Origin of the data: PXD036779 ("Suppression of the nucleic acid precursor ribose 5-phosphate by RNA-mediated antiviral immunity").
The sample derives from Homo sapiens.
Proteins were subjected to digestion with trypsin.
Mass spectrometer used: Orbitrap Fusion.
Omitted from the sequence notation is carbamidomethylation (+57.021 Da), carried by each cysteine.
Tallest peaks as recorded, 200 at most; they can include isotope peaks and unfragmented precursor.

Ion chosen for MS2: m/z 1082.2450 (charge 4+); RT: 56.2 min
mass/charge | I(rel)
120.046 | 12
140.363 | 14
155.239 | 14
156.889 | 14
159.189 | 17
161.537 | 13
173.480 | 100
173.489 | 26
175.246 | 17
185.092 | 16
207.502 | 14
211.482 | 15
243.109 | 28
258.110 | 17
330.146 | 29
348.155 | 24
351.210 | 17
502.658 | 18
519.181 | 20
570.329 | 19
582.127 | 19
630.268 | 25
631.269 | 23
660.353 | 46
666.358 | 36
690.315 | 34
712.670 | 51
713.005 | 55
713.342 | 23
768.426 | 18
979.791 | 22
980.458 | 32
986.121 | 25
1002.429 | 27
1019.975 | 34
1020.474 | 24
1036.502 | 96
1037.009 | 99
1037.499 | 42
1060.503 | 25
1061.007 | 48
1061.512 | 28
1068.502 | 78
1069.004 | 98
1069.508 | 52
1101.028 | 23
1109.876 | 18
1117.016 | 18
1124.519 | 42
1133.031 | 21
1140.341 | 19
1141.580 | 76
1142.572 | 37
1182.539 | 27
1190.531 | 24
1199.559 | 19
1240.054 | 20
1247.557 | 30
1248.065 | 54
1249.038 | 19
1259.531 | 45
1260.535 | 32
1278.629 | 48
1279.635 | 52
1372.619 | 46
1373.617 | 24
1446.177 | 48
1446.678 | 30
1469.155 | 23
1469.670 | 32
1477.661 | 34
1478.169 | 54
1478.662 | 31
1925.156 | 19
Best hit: [Acetyl]-MNQTDKNQQEIPSYLNDEPPEGSM[Oxidation]KDHPQQQPGMLSR
Est. probability: 90%
Modified residues: acetylation on the N-terminus and oxidation on M24; Elemental formula: C179H281N53O66S3; Calculated mass: 4324.9423 Da; Error: +2.0 ppm; Matched intensity: 58%; Backbone bonds with an ion: 11 of 36; Protein match: Transmembrane protein 263 (TMEM263, Q8WUH6); Protein positions: 1-37; Species: Homo sapiens; Measured neutral mass: 4324.951 Da; Order not fixed by the main ion series: M1-Q8, Q9-E10, P12-L15, P20-D26, P28-Q31, P32-R37
Labelled peaks:
mz,ion
660.353,y6
1141.580,y10
1278.629,y11
1019.975,y18²⁺
1068.502,y19²⁺
712.670,y19³⁺
1133.031,y20²⁺
1190.531,y21²⁺
1247.557,y22²⁺
1477.661,y26²⁺
1002.429,b8
1259.531,b10
630.268,b10²⁺
1372.619,b11
1036.502,y19-CH4SO²⁺
1101.028,y20-CH4SO²⁺
1124.519,y20-NH3²⁺
1469.155,y26-NH3²⁺
1249.038,b21-NH3²⁺
330.146,int(PSY-H2O)
348.155,int(PSY)
713.005,y19³⁺ iso1
713.342,y19³⁺ iso2
1020.474,y18²⁺ iso1
1037.009,y19-CH4SO²⁺ iso1
1069.004,y19²⁺ iso1
1069.508,y19²⁺ iso2
1248.065,y22²⁺ iso1
1260.535,b10 iso1
1279.635,y11 iso1
1373.617,b11 iso1
1478.169,y26²⁺ iso1
1478.662,y26²⁺ iso2